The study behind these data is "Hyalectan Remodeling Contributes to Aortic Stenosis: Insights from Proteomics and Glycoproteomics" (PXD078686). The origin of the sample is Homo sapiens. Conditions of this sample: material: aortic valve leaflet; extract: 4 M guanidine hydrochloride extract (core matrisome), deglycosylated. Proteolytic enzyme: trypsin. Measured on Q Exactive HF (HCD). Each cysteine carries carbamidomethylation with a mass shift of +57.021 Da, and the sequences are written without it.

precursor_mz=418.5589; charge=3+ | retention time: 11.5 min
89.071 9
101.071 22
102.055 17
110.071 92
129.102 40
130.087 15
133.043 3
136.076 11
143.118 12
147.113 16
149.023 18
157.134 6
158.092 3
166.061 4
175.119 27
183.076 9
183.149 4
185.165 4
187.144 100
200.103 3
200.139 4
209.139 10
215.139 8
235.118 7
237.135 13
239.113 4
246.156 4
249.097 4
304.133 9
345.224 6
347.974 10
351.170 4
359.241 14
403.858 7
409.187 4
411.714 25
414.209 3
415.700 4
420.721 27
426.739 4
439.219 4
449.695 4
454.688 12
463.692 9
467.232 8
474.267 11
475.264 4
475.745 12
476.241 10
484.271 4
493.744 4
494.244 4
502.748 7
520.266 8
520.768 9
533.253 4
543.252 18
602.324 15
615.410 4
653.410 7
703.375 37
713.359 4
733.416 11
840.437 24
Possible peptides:
1. TLAQHTQDIAR (0.99)
Elemental formula: C52H88N18O18
Calculated monoisotopic mass: 1252.6524 Da
Backbone bonds with an ion: 8 of 10
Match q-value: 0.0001
Organism: Homo sapiens
Measured neutral mass: 1252.655 Da
Order not fixed by the main ion series: T1-L2, A3-Q4
Matched peaks: 187.144 [a2], 110.071 [imm. H], 703.375 [y6], 420.721 [y7(2+)], 175.119 [y1], 411.714 [y7-H2O(2+)], 840.437 [y7], 101.071 [imm. Q], 602.324 [y5], 359.241 [y3], 475.745 [y8-H2O(2+)], 474.267 [y4], 476.241 [y8-NH3(2+)], 520.768 [y9(2+) M+1], 215.139 [b2], 520.266 [y9(2+)], 239.113 [internal-HT], 246.156 [y2], 200.103 [internal-AQ], 158.092 [y1-NH3]